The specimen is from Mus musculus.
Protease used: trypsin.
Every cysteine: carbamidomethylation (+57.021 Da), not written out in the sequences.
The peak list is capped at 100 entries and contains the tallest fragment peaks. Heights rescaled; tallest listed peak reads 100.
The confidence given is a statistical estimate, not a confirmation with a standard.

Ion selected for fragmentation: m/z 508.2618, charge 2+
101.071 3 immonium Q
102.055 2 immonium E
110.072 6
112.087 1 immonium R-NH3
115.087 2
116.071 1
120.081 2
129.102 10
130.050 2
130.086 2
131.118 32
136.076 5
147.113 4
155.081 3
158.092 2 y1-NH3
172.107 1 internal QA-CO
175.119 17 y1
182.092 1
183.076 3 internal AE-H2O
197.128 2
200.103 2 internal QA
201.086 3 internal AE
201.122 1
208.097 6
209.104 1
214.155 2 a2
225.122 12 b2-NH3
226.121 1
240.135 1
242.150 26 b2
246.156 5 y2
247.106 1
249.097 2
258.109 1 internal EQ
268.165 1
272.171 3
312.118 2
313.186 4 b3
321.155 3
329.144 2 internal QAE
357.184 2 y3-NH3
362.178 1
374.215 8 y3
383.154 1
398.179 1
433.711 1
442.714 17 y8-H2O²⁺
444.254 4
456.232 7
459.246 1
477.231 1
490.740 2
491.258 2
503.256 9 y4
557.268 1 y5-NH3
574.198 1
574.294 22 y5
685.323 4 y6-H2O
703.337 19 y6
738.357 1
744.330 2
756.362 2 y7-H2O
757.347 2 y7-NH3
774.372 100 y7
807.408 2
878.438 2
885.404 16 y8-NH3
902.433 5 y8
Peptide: LQAEAEQAR [0.99]
Elemental formula: C41H70N14O16
Precursor mass error: -0.4 ppm
Explained intensity: 70%
Bonds covered: 8 of 8
Protein match: Laminin subunit beta-3 (Lamb3, Q61087)
Organism: Mus musculus
Neutral mass: 1014.509 Da